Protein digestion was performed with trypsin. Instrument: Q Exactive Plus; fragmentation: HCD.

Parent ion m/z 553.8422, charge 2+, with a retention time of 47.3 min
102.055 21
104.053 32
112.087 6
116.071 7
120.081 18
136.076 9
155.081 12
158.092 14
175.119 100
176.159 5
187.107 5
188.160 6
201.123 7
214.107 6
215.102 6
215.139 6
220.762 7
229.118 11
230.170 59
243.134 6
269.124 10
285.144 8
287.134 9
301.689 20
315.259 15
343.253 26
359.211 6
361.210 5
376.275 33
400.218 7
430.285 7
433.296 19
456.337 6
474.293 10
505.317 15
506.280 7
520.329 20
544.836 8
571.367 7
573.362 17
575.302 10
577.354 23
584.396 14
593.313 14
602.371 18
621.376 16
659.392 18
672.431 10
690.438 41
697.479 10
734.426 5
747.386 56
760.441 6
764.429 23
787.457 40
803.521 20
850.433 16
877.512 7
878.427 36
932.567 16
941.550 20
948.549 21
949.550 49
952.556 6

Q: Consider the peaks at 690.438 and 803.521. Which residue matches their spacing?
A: Here the gap is 113.083, a match for leucine or isoleucine (L/I) with its residue mass of 113.084.

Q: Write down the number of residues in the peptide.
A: Residues: 7.

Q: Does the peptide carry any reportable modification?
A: Yes, this peptide has a TMT 6/10/11-plex tag on the N-terminus.

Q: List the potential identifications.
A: (tmt)-ISFLLER (0.99)

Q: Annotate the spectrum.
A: 175.119 y1 +R, 764.429 y6, 343.253 b1 +(tmt)-I, 430.285 b2 +S, 577.354 b3 +F, 690.438 b4 +L, 803.521 b5 +L, 932.567 b6 +E, 158.092 y1-NH3, 287.134 y2-NH3, 400.218 y3-NH3, 659.392 y5-H2O, 672.431 b4-H2O, 315.259 a1, 544.836 precursor-H2O²⁺, 102.055 imm E, 112.087 imm R-NH3, 120.081 imm F, 230.170 whole tag
Likely interfering peptide: (tmt)-LIAGLEDVTSGK(tmt), 3+, precursor 554.33. Ions: 376.275 y1, 433.296 y2, 456.337 b2, 520.329 y3, 584.396 b4, 621.376 y4, 697.479 b5, 941.550 b7